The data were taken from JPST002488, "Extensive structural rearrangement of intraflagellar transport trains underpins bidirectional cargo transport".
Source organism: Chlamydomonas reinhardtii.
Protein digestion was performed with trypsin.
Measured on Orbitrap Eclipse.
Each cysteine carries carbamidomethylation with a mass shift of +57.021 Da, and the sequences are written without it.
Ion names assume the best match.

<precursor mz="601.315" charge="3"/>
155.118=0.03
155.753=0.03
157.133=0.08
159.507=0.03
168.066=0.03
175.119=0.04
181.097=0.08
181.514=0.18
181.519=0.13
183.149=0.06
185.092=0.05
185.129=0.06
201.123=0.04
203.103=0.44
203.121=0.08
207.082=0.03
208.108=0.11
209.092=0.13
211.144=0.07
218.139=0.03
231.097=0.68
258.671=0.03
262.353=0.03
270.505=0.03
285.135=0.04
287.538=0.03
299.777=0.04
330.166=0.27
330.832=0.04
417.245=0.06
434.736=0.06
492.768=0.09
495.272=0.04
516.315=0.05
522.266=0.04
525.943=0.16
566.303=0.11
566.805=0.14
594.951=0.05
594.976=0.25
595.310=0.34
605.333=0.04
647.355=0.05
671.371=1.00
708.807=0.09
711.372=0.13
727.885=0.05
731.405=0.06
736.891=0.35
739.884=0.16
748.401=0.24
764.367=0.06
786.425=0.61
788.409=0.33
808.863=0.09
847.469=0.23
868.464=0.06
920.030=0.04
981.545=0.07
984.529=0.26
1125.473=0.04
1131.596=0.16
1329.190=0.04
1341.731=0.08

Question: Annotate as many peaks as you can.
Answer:
175.119: y1
417.245: y3
516.315: y4
647.355: y5
748.401: y6
847.469: y7
984.529: y8
492.768: y8^2
1131.596: y9
566.303: y9^2
1341.731: y11
671.371: y11^2
736.891: y12^2
786.425: y13^2
231.097: b2
330.166: b3
727.885: y12-H2O^2
203.103: a2
595.310: parent-H2O^3
183.149: PI-CO internal
201.123: VT internal
211.144: PI internal
285.135: FH internal
495.272: PIFH internal
566.805: y9^2 isotope

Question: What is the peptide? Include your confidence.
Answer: TEVMPIFHVTMVLER
Confidence: very strong

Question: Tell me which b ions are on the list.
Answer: b2 and b3.